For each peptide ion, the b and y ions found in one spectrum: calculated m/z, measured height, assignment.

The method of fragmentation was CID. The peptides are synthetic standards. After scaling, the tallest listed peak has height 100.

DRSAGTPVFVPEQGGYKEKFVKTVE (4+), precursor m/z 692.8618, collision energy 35
244.117 / 1 b5++
247.129 / 1 y2
272.135 / 1 b2
284.173 / 1 y7+++
288.174 / 1 y5++
327.187 / 1 y8+++
343.167 / 4 b7++
348.177 / 1 y3
359.167 / 1 b3
392.701 / 2 b8++
424.240 / 1 y10+++
425.755 / 1 y7++
430.204 / 1 b4
443.247 / 1 y11+++
462.254 / 1 y12+++
466.235 / 7 b9++
476.271 / 1 y4
487.226 / 1 b5
490.277 / 1 y8++
515.769 / 6 b10++
554.324 / 1 y9++
564.296 / 1 b11++
575.340 / 1 y5
588.274 / 6 b6
597.300 / 1 b17+++
613.328 / 5 y16+++
628.817 / 1 b12++
635.856 / 1 y10++
640.315 / 1 b18+++
662.351 / 7 y17+++
664.366 / 4 y11++
685.326 / 1 b7
692.846 / 1 b13++
692.877 / 1 y12++
721.357 / 1 b14++
722.408 / 1 y6
727.725 / 8 y19+++
732.036 / 1 b20+++
749.868 / 1 b15++
756.906 / 3 y13++
761.407 / 1 y20+++
780.414 / 1 y21+++
784.395 / 11 b8
807.757 / 1 b22+++
821.428 / 2 y14++
831.400 / 1 b16++
833.104 / 1 y23+++
841.439 / 1 b23+++
850.503 / 1 y7
869.954 / 100 y15++
874.462 / 3 b24+++
885.138 / 1 y24+++
895.447 / 1 b17++
919.488 / 10 y16++
931.463 / 12 b9
959.968 / 1 b18++
979.546 / 1 y8
993.023 / 19 y17++
1024.016 / 1 b19++
1030.532 / 8 b10
1042.557 / 2 y18++
1091.083 / 1 y19++
1097.550 / 1 b20++
1107.641 / 1 y9
1127.584 / 1 b11
1141.607 / 1 y20++
1256.627 / 1 b12
1270.704 / 1 y10
1384.686 / 1 b13
1384.747 / 1 y12

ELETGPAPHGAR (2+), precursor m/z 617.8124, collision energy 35
175.119 / 1 y1
243.134 / 9 b2
246.156 / 2 y2
303.178 / 20 y3
353.193 / 8 y7++
372.177 / 10 b3
381.704 / 14 y8++
432.228 / 31 y9++
440.236 / 5 y4
466.727 / 3 b9++
473.224 / 7 b4
495.238 / 4 b10++
496.749 / 43 y10++
530.246 / 16 b5
537.289 / 99 y5
553.291 / 13 y11++
627.298 / 1 b6
698.336 / 16 b7
705.379 / 100 y7
762.401 / 79 y8
795.388 / 1 b8
863.448 / 63 y9
932.447 / 16 b9
989.469 / 3 b10
992.491 / 19 y10
1060.506 / 8 b11
1105.575 / 1 y11

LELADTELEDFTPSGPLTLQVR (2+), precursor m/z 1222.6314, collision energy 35
402.246 / 1 y3
427.255 / 1 b4
515.330 / 3 y4
542.282 / 1 b5
616.378 / 2 y5
643.330 / 1 b6
715.886 / 1 y13++
729.462 / 1 y6
772.372 / 2 b7
780.407 / 1 y14++
826.515 / 5 y7
836.949 / 1 y15++
883.536 / 8 y8
885.456 / 2 b8
901.470 / 1 y16++
970.568 / 3 y9
1014.499 / 3 b9
1067.621 / 100 y10
1101.568 / 2 y20++
1129.526 / 6 b10
1168.668 / 24 y11
1276.594 / 7 b11
1315.737 / 8 y12
1377.642 / 24 b12
1430.764 / 11 y13
1474.695 / 1 b13
1559.806 / 10 y14
1561.727 / 1 b14
1618.748 / 3 b15
1672.891 / 7 y15
1801.933 / 2 y16
1828.885 / 2 b17
1902.981 / 2 y17
1929.933 / 2 b18

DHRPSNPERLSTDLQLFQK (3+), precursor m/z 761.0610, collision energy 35
253.093 / 2 b2
268.166 / 1 y4++
275.171 / 8 y2
297.143 / 1 b5++
332.195 / 2 y5++
354.165 / 4 b6++
409.194 / 4 b3
422.240 / 11 y3
446.250 / 3 y7++
467.212 / 4 b8++
496.774 / 4 y8++
506.247 / 4 b4
535.324 / 14 y4
540.290 / 9 y9++
545.263 / 14 b9++
593.279 / 12 b5
601.805 / 12 b10++
645.321 / 9 b11++
663.382 / 18 y5
674.883 / 26 y11++
695.845 / 52 b12++
739.404 / 100 y12++
753.358 / 77 b13++
776.466 / 40 y6
787.930 / 15 y13++
804.375 / 7 b7
809.900 / 9 b14++
844.952 / 10 y14++
873.930 / 51 b15++
888.468 / 12 y15++
891.493 / 16 y7
930.472 / 44 b16++
933.417 / 15 b8
936.994 / 37 y16++
992.541 / 9 y8
1004.006 / 32 b17++
1015.045 / 12 y17++
1079.573 / 2 y9
1089.518 / 11 b9
1192.657 / 5 y10
1289.635 / 1 b11
1348.758 / 2 y11
1390.682 / 1 b12
1505.709 / 2 b13
1618.793 / 1 b14

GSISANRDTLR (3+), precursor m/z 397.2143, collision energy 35
144.605 / 3 y2++
145.061 / 3 b2
175.119 / 1 y1
195.129 / 1 y3++
258.145 / 4 b3
288.203 / 1 y2
330.693 / 2 y5++
343.683 / 3 b7++
345.177 / 4 b4
387.714 / 4 y6++
389.251 / 1 y3
401.196 / 1 b8++
416.214 / 1 b5
423.233 / 20 y7++
451.720 / 1 b9++
466.749 / 100 y8++
504.278 / 1 y4
508.262 / 1 b10++
523.291 / 43 y9++
530.257 / 3 b6
660.379 / 1 y5
845.459 / 1 y7

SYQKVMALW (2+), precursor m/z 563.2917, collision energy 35
205.097 / 49 y1
251.103 / 10 b2
254.132 / 1 b4++
318.181 / 24 y2
369.186 / 1 b6++
374.215 / 2 y6++
379.161 / 4 b3
389.218 / 14 y3
404.705 / 3 b7++
438.244 / 9 y7++
461.247 / 17 b8++
507.256 / 6 b4
520.259 / 15 y4
606.325 / 14 b5
619.327 / 5 y5
737.365 / 33 b6
747.422 / 15 y6
808.402 / 38 b7
875.481 / 28 y7
921.486 / 100 b8
1038.544 / 1 y8

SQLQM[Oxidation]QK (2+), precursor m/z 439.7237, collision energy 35
147.113 / 2 y1
216.098 / 46 b2
275.171 / 3 y2
329.182 / 15 b3
332.178 / 2 y5++
396.208 / 4 y6++
422.207 / 29 y3
457.241 / 4 b4
550.265 / 34 y4
604.276 / 4 b5
663.349 / 100 y5
732.334 / 5 b6

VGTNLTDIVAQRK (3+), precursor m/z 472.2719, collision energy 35
147.113 / 1 y1
157.097 / 4 b2
216.140 / 1 y3++
251.658 / 1 y4++
258.145 / 2 b3
301.193 / 1 y5++
303.214 / 1 y2
357.735 / 12 y6++
372.188 / 1 b4
431.272 / 2 y3
485.272 / 1 b5
502.310 / 6 y4
522.314 / 16 y9++
579.336 / 19 y10++
586.320 / 1 b6
601.378 / 3 y5
629.859 / 64 y11++
634.852 / 1 b12++
658.370 / 100 y12++
701.346 / 2 b7
714.462 / 1 y6
814.430 / 1 b8
829.489 / 1 y7
913.499 / 1 b9
930.537 / 1 y8
1112.595 / 1 b11

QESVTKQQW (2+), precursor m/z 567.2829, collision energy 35
205.097 / 33 y1
258.108 / 15 b2
333.156 / 12 y2
337.179 / 1 b6++
345.140 / 3 b3
395.216 / 4 y6++
401.209 / 6 b7++
438.732 / 12 y7++
444.209 / 16 b4
461.214 / 13 y3
465.238 / 22 b8++
503.254 / 1 y8++
545.257 / 10 b5
589.309 / 45 y4
673.352 / 32 b6
690.357 / 100 y5
789.425 / 11 y6
801.410 / 7 b7
876.457 / 40 y7
929.469 / 19 b8
1005.500 / 1 y8

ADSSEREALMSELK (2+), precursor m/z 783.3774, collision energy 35
260.197 / 6 y2
274.103 / 1 b3
361.135 / 1 b4
388.164 / 1 b7++
389.239 / 1 y3
396.220 / 1 y7++
476.271 / 6 y4
480.225 / 1 b9++
490.178 / 1 b5
538.792 / 2 y9++
545.745 / 1 b10++
589.261 / 2 b11++
603.313 / 1 y10++
607.312 / 6 y5
646.279 / 3 b6
653.783 / 2 b12++
690.345 / 100 y12++
710.325 / 1 b13++
720.396 / 4 y6
747.859 / 3 y13++
775.322 / 10 b7
791.433 / 1 y7
846.359 / 5 b8
920.476 / 2 y8
959.443 / 10 b9
1076.577 / 2 y9
1090.483 / 12 b10
1177.515 / 4 b11
1205.620 / 1 y10
1292.651 / 1 y11
1306.558 / 22 b12
1379.683 / 1 y12
1419.642 / 11 b13

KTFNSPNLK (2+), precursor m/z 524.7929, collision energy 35
147.113 / 1 y1
230.150 / 5 b2
236.150 / 1 y4++
246.134 / 1 b4++
260.197 / 4 y2
289.650 / 1 b5++
336.687 / 1 y6++
338.177 / 1 b6++
374.240 / 2 y3
377.218 / 3 b3
395.198 / 1 b7++
410.222 / 1 y7++
451.740 / 4 b8++
460.745 / 2 y8++
471.293 / 18 y4
491.261 / 3 b4
558.325 / 17 y5
578.293 / 3 b5
672.367 / 21 y6
675.346 / 1 b6
789.389 / 14 b7
819.436 / 62 y7
902.473 / 30 b8
920.484 / 100 y8

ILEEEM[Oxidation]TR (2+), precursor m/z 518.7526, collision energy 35
175.119 / 1 y1
227.175 / 35 b2
276.167 / 6 y2
276.626 / 6 y4++
341.147 / 1 y5++
356.218 / 10 b3
405.669 / 8 y6++
423.202 / 6 y3
462.211 / 16 y7++
485.261 / 6 b4
552.245 / 16 y4
614.303 / 3 b5
681.287 / 37 y5
761.339 / 2 b6
810.330 / 100 y6
862.386 / 2 b7
923.414 / 11 y7